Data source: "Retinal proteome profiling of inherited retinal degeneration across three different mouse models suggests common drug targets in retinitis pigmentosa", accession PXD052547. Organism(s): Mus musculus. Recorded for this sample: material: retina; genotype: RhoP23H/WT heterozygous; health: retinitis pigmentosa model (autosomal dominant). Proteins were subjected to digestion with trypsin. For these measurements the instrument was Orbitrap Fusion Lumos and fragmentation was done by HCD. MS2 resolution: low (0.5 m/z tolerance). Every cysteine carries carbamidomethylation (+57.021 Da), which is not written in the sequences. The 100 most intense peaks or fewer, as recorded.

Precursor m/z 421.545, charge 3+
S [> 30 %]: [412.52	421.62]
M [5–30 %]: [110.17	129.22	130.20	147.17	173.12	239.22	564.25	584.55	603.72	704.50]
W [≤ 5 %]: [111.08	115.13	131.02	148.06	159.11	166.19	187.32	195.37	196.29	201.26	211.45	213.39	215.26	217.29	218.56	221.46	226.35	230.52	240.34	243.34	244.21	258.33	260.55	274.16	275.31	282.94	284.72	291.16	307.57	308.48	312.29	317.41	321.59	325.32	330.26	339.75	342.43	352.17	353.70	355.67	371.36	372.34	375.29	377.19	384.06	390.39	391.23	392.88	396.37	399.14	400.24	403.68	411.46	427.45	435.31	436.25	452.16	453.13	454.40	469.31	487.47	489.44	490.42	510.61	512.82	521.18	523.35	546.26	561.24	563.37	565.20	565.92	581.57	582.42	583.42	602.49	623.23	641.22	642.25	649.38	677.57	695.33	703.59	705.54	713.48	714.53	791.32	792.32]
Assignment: AATDLGGSAEDKK, 90%
Modifications: none; Matched intensity: 4%; Cleavages seen: 2 of 12; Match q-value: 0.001; Taxon: Mus musculus; Measured neutral mass: 1261.613 Da; Order not shown by the fragments: A1-L5, G6-K12
Peak identities:
y1-18 or y2-18(2+) 129.22
y1 147.17
y8 791.32